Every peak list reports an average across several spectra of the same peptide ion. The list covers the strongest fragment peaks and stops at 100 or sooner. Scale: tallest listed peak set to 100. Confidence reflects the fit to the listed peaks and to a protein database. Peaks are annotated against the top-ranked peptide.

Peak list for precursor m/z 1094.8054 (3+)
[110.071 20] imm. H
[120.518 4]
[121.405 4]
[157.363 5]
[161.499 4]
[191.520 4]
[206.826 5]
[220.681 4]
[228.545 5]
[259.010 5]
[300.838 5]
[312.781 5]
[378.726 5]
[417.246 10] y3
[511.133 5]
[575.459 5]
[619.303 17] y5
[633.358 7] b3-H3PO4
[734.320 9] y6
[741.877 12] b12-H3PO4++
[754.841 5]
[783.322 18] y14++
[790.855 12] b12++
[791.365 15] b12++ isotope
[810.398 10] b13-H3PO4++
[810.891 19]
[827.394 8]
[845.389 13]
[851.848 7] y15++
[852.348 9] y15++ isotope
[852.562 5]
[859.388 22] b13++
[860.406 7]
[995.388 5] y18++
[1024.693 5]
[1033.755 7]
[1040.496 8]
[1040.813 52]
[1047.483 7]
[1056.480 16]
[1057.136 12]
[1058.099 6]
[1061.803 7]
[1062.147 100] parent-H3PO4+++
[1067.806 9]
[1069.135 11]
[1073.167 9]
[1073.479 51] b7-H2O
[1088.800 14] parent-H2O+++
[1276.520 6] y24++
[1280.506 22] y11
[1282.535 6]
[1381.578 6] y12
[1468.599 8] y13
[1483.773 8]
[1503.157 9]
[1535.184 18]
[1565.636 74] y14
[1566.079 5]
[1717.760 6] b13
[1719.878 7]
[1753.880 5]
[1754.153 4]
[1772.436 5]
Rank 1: [iTRAQ4plex]-M[Oxidation]K[iTRAQ4plex]S[Phospho]SSSVTTSEAHPSTPC[Carbamidomethyl]SSDDSDLER
Confidence: 40%
Competing matches: [iTRAQ4plex]-M[Oxidation]K[iTRAQ4plex]SSS[Phospho]SVTTSEAHPSTPC[Carbamidomethyl]SSDDSDLER - 15%; [iTRAQ4plex]-M[Oxidation]K[iTRAQ4plex]SS[Phospho]SSVTTSEAHPSTPC[Carbamidomethyl]SSDDSDLER - 15%; [iTRAQ4plex]-M[Oxidation]K[iTRAQ4plex]SSSS[Phospho]VTTSEAHPSTPC[Carbamidomethyl]SSDDSDLER - 10%; another sequence or form - 20%

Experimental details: Organism: Mus musculus. Fragmentation by HCD.